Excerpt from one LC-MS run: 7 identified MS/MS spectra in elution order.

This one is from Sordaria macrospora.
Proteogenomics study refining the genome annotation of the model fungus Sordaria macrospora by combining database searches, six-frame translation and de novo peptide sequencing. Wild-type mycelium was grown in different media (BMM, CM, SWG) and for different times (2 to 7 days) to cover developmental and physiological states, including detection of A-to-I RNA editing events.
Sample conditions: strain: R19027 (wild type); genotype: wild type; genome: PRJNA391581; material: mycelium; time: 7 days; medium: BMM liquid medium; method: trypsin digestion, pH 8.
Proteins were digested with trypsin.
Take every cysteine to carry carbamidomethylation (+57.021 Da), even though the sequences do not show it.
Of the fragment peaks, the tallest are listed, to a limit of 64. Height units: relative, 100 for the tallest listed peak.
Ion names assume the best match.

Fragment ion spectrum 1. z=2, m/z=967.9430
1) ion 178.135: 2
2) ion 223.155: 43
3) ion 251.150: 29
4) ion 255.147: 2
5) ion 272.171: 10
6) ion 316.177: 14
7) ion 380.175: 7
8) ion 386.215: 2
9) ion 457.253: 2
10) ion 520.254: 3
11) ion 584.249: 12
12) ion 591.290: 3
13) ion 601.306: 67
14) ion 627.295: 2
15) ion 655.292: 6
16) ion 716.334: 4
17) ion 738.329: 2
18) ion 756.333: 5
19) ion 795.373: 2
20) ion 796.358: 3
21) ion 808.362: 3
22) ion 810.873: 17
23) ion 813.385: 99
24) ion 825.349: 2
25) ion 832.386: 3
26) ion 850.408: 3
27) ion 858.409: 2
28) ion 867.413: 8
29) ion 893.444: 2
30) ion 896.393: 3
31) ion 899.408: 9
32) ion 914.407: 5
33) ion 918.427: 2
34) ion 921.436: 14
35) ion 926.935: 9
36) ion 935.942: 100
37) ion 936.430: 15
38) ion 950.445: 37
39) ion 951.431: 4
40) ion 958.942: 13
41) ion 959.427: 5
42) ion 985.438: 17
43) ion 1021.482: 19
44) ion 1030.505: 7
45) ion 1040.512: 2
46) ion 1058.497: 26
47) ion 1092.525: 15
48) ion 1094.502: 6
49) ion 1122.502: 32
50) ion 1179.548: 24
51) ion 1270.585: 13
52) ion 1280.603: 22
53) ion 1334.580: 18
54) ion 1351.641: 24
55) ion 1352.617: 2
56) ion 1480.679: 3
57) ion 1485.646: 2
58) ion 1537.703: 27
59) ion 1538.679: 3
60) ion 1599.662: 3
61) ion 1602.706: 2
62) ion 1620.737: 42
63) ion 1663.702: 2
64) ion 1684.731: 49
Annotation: 272.171 y2, 386.215 y3, 457.253 y4, 601.306 y6, 716.334 y7, 813.385 y8, 950.445 y9, 1021.482 y10, 1092.525 y11, 1179.548 y12, 1280.603 y13, 1351.641 y14, 1480.679 y15, 1537.703 y16, 1684.731 y17, 899.408 y18^2, 251.150 b2, 584.249 b5, 655.292 b6, 756.333 b7, 914.407 b9, 985.438 b10, 1122.502 b11, 1334.580 b13, 1663.702 b17, 255.147 y2-NH3, 795.373 y8-H2O, 796.358 y8-NH3, 1620.737 y17-CH4SO, 867.413 y18-CH4SO^2, 380.175 b3-H2O, 520.254 b5-CH4SO, 591.290 b6-CH4SO, 738.329 b7-H2O, 825.349 b8-H2O, 850.408 b9-CH4SO, 896.393 b9-H2O, 1058.497 b11-CH4SO, 1270.585 b13-CH4SO, 223.155 a2, 627.295 a6, 1094.502 a11, 935.942 parent-CH4SO^2, 958.942 parent-H2O^2, 959.427 parent-NH3^2
Top hit: HIM(ox)GEATSAAHPDGSANPR, almost certain, 99%
Modifications: oxidation on M3
Mass error: +0.7 ppm
Intensity explained: 89%
Bonds covered: 16 of 18
Species: Sordaria macrospora

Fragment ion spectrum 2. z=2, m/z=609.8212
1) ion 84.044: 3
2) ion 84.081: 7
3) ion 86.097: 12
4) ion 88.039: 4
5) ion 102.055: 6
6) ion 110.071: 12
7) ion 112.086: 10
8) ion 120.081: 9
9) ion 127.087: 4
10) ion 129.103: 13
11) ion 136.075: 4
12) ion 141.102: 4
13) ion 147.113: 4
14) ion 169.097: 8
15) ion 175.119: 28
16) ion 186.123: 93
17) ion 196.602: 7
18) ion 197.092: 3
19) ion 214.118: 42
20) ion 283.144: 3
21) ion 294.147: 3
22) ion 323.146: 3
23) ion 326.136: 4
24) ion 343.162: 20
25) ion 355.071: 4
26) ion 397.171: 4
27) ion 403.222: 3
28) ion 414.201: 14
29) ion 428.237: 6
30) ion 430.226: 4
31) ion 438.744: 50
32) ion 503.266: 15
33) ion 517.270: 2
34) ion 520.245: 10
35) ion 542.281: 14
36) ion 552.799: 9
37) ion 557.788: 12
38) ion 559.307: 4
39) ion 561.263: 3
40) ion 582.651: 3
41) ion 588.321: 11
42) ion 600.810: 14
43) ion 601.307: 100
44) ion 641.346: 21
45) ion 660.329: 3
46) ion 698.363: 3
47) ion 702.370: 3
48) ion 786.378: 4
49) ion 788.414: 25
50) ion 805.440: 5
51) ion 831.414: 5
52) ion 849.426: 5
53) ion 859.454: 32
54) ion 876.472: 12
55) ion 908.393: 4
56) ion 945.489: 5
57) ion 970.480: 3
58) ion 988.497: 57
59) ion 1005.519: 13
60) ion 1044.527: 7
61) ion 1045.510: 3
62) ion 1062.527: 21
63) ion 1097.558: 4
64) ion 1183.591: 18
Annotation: 175.119 y1, 559.307 y4, 805.440 y6, 403.222 y6^2, 876.472 y7, 438.744 y7^2, 1005.519 y8, 503.266 y8^2, 552.799 y9^2, 214.118 b2, 343.162 b3, 414.201 b4, 561.263 b5, 660.329 b6, 1044.527 b9, 428.237 y3-NH3, 542.281 y4-NH3, 641.346 y5-NH3, 788.414 y6-NH3, 859.454 y7-NH3, 430.226 y7-NH3^2, 988.497 y8-NH3, 197.092 b2-NH3, 326.136 b3-NH3, 397.171 b4-NH3, 186.123 a2, 600.810 parent-H2O^2, 601.307 parent-NH3^2, 84.044 Imm-E-H2O, 102.055 Imm-E, 112.086 Imm-R-NH3, 120.081 Imm-F
Top hit: NVEAFVNNRR, almost certain, 99%
Modifications: none
Mass error: +1.1 ppm
Intensity explained: 76%
Bonds covered: 7 of 9
Species: Sordaria macrospora

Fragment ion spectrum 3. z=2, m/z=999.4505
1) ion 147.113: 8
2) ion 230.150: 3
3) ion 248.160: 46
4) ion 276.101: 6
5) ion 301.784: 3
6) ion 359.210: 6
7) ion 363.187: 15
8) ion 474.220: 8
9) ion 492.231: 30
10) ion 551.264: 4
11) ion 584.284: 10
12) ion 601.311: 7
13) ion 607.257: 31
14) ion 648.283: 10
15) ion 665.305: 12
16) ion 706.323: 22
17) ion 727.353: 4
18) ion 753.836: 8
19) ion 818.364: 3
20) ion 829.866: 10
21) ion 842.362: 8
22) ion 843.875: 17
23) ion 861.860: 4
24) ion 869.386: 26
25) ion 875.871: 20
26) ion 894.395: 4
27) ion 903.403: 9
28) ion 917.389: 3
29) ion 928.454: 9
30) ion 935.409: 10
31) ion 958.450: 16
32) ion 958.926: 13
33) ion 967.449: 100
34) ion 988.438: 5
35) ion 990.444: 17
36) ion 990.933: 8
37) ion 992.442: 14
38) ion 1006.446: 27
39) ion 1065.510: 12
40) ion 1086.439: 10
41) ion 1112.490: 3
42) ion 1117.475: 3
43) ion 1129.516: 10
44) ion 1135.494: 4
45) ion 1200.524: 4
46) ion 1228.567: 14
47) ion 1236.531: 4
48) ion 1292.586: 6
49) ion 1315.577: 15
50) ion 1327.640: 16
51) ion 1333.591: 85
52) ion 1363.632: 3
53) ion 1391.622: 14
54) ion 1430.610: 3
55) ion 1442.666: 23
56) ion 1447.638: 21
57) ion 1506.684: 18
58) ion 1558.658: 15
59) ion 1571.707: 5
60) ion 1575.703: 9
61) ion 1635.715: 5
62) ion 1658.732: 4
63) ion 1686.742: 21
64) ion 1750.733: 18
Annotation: 147.113 y1, 248.160 y2, 363.187 y3, 492.231 y4, 607.257 y5, 706.323 y6, 869.386 y7, 1006.446 y8, 1135.494 y9, 1236.531 y10, 1333.591 y11, 1447.638 y12, 1575.703 y13, 861.860 y14^2, 935.409 y15^2, 551.264 b4, 665.305 b5, 992.442 b8, 1129.516 b9, 1292.586 b10, 1391.622 b11, 1506.684 b12, 753.836 b12^2, 1635.715 b13, 818.364 b13^2, 1750.733 b14, 875.871 b14^2, 230.150 y2-H2O, 474.220 y4-H2O, 988.438 y8-H2O, 1117.475 y9-H2O, 1315.577 y11-H2O, 1430.610 y12-NH3, 1558.658 y13-NH3, 1658.732 y14-CH4SO, 829.866 y14-CH4SO^2, 903.403 y15-CH4SO^2, 359.210 b3-CH4SO, 601.311 b5-CH4SO, 648.283 b5-NH3, 928.454 b8-CH4SO, 1065.510 b9-CH4SO, 1112.490 b9-NH3, 1228.567 b10-CH4SO, 1327.640 b11-CH4SO, 1442.666 b12-CH4SO, 1571.707 b13-CH4SO, 1686.742 b14-CH4SO, 917.389 b15-H2O^2, 967.449 parent-CH4SO^2, 990.444 parent-H2O^2, 990.933 parent-NH3^2, 276.101 int. M(ox)Q
Top hit: KFM(ox)QNPTEHYVDEDTK, almost certain, 99%
Modifications: oxidation on M3
Mass error: +1.4 ppm
Intensity explained: 90%
Bonds covered: 15 of 15
Species: Sordaria macrospora

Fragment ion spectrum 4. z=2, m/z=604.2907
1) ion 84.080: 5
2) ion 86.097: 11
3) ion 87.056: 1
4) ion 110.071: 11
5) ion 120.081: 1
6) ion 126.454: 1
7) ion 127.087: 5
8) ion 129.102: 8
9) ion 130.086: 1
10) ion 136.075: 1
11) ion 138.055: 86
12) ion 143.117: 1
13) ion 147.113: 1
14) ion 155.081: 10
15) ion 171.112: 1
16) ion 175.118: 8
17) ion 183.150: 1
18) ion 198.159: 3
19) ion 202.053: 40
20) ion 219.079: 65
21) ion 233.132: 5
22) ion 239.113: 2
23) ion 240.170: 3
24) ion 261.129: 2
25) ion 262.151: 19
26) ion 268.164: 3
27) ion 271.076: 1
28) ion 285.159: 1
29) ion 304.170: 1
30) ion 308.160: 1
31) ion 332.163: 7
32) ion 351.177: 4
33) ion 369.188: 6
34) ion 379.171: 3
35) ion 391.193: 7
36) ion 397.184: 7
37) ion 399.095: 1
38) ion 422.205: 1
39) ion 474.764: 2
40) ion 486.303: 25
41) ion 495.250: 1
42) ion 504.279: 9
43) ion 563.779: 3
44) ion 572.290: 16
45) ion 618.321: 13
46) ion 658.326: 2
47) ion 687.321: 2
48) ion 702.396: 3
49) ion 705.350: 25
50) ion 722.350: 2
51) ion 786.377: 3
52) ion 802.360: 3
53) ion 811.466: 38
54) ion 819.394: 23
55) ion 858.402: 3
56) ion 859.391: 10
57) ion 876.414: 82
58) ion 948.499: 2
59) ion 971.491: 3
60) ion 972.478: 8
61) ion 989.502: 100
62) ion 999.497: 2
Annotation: 175.118 y1, 262.151 y2, 391.193 y3, 504.279 y4, 618.321 y5, 705.350 y6, 819.394 y7, 876.414 y8, 989.502 y9, 495.250 y9^2, 219.079 b2, 332.163 b3, 802.360 y7-NH3, 858.402 y8-H2O, 859.391 y8-NH3, 971.491 y9-H2O, 972.478 y9-NH3, 155.081 b2-CH4SO, 268.164 b3-CH4SO, 304.170 a3, 572.290 parent-CH4SO^2, 143.117 int. LG-CO, 171.112 int. LG, 86.097 Imm-L/I, 87.056 Imm-N
Top hit: AM(ox)LGNSNLESR, almost certain, 99%
Modifications: oxidation on M2
Mass error: +0.5 ppm
Intensity explained: 60%
Bonds covered: 9 of 10
Species: Sordaria macrospora

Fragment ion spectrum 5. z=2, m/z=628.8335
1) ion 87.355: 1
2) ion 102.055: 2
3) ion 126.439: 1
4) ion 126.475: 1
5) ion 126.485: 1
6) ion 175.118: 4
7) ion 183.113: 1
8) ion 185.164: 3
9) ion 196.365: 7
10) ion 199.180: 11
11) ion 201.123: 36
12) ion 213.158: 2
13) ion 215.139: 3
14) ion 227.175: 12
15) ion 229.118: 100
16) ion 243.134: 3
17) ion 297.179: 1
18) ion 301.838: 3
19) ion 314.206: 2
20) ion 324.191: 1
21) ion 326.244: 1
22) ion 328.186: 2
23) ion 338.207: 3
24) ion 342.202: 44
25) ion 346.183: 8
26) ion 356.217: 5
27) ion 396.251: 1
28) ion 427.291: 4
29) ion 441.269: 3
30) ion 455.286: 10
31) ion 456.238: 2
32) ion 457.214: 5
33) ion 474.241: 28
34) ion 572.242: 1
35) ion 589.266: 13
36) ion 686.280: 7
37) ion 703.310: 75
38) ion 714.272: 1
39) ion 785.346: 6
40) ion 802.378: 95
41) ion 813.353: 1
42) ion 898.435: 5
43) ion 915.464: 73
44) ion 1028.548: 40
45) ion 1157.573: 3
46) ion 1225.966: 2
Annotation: 175.118 y1, 346.183 y3, 474.241 y4, 589.266 y5, 703.310 y6, 802.378 y7, 915.464 y8, 1028.548 y9, 229.118 b2, 342.202 b3, 455.286 b4, 457.214 y4-NH3, 572.242 y5-NH3, 686.280 y6-NH3, 785.346 y7-NH3, 898.435 y8-NH3, 324.191 b3-H2O, 201.123 a2, 314.206 a3, 427.291 a4, 185.164 int. LV-CO, 199.180 int. IL-CO, 213.158 int. LV, 215.139 int. EI-CO, 227.175 int. IL, 243.134 int. EI, 326.244 int. ILV, 338.207 int. EIL-H2O, 356.217 int. EIL, 102.055 Imm-E
Top hit: VEILVNDQGNR, almost certain, 99%
Modifications: none
Mass error: +0.3 ppm
Intensity explained: 95%
Bonds covered: 8 of 10
Species: Sordaria macrospora

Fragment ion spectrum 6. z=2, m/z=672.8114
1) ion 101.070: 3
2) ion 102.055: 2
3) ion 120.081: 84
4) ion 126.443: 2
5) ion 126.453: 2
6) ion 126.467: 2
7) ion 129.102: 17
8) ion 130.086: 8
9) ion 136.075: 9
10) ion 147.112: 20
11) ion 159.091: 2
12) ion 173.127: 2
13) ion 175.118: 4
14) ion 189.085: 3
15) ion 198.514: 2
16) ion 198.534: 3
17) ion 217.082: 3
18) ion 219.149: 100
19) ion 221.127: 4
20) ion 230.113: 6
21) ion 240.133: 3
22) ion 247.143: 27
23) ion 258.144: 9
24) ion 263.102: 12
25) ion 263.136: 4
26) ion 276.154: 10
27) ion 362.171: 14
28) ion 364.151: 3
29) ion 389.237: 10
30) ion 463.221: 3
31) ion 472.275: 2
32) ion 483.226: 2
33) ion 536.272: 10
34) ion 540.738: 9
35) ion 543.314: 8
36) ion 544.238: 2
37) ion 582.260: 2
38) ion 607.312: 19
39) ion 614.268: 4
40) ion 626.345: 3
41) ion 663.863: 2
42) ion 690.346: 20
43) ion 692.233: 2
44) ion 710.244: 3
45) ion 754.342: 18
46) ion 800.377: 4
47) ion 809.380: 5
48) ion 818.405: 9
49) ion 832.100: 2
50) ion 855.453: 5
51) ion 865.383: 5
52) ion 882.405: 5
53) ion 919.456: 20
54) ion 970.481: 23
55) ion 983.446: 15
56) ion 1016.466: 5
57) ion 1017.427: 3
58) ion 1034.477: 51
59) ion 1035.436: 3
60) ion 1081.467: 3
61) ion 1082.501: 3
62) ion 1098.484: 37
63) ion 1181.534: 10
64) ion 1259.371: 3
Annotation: 147.112 y1, 276.154 y2, 389.237 y3, 536.272 y4, 607.312 y5, 754.342 y6, 882.405 y7, 983.446 y8, 1098.484 y9, 247.143 b2, 362.171 b3, 463.221 b4, 129.102 y1-H2O, 130.086 y1-NH3, 258.144 y2-H2O, 472.275 y4-CH4SO, 543.314 y5-CH4SO, 690.346 y6-CH4SO, 818.405 y7-CH4SO, 865.383 y7-NH3, 919.456 y8-CH4SO, 483.226 y8-H2O^2, 1034.477 y9-CH4SO, 1081.467 y9-NH3, 540.738 y9-H2O^2, 614.268 y10-H2O^2, 219.149 a2, 189.085 int. DT-CO, 217.082 int. DT, 230.113 int. TQ, 263.102 int. FD, 364.151 int. FDT, 101.070 Imm-Q, 102.055 Imm-E, 120.081 Imm-F
Top hit: VFDTQM(ox)AM(ox)IEK, almost certain, 99%
Modifications: oxidation on M6 and oxidation on M8
Mass error: -1.4 ppm
Intensity explained: 83%
Bonds covered: 9 of 10
Species: Sordaria macrospora

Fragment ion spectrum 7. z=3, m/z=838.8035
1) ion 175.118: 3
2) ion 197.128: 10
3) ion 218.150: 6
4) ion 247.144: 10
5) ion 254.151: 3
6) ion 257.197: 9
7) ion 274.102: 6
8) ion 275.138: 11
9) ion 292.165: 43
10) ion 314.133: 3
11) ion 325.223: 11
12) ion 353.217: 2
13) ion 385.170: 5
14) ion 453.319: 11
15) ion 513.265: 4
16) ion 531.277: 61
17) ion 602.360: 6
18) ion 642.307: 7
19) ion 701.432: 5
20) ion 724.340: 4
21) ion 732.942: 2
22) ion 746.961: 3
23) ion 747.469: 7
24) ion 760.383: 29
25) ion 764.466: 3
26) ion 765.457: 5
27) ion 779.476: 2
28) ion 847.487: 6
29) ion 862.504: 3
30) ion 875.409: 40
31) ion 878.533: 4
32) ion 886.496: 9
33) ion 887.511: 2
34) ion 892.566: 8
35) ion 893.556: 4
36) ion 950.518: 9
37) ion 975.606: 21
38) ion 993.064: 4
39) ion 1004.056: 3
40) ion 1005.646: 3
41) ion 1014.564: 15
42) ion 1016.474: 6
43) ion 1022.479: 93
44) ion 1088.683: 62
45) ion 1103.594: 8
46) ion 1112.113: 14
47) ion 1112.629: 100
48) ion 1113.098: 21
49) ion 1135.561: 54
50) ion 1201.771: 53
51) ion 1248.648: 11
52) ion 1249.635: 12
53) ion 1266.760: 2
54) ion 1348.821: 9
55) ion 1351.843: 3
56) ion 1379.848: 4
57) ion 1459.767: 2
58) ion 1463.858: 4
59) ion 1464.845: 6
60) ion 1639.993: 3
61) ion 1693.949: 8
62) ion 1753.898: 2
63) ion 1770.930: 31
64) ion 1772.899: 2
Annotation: 218.150 y2, 531.277 y5, 760.383 y7, 875.409 y8, 1022.479 y9, 1135.561 y10, 1248.648 y11, 1770.930 y17, 1112.113 y21^2, 292.165 b2, 1266.760 b12, 1379.848 b13, 746.961 b14^2, 1639.993 b15, 513.265 y5-H2O, 642.307 y6-NH3, 1753.898 y17-NH3, 275.138 b2-NH3, 1351.843 a13, 197.128 int. PV, 257.197 int. KK, 314.133 int. PSE, 325.223 int. KPV, 385.170 int. PSEA, 453.319 int. KPVK
Top hit: YKPVKKPTGGPLLLFDTQPSEAK, highly likely, 90%
Modifications: none
Mass error: -0.3 ppm
Intensity explained: 51%
Bonds covered: 9 of 22
Species: Sordaria macrospora